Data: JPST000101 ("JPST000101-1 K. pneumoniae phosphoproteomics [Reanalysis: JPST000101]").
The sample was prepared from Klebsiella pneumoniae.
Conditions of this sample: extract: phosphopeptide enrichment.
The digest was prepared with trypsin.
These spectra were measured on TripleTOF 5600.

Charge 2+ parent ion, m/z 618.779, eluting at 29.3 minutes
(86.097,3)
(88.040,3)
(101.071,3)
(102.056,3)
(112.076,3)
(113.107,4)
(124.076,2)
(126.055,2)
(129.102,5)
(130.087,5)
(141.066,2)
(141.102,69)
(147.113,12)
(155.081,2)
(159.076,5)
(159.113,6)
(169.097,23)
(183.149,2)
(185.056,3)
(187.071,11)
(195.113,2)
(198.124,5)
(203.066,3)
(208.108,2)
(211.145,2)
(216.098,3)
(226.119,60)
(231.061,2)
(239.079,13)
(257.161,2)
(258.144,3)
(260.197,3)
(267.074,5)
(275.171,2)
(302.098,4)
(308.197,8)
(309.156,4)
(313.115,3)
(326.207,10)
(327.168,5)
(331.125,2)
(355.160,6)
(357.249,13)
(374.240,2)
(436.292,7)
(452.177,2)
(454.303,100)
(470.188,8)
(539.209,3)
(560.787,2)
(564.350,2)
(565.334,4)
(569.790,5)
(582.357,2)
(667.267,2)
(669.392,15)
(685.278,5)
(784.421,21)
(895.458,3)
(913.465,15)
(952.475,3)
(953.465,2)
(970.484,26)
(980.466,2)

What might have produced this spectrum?
S(ph)VGEDSQPPLK - secure, 99%

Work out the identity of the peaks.
147.113 is y1 | 260.197 is y2 | 357.249 is y3 | 454.303 is y4 | 582.357 is y5 | 669.392 is y6 | 784.421 is y7 | 913.465 is y8 | 970.484 is y9 | 267.074 is b2 | 129.102 is y1-H2O | 130.087 is y1-NH3 | 436.292 is y4-H2O | 565.334 is y5-NH3 | 895.458 is y8-H2O | 952.475 is y9-H2O | 953.465 is y9-NH3 | 169.097 is b2-H3PO4 | 226.119 is b3-H3PO4 | 355.160 is b4-H3PO4 | 470.188 is b5-H3PO4 | 685.278 is b7-H3PO4 | 239.079 is a2 | 569.790 is precursor-H3PO4^2+ | 159.076 is int GE-CO | 183.149 is int PL-CO | 185.056 is int DS-H2O | 187.071 is int GE | 195.113 is int PP | 203.066 is int DS | 211.145 is int PL | 216.098 is int SQ | 302.098 is int GED | 308.197 is int PPL | 313.115 is int DSQ-H2O | 331.125 is int DSQ | 86.097 is immonium L/I | 88.040 is immonium D | 101.071 is immonium Q | 102.056 is immonium E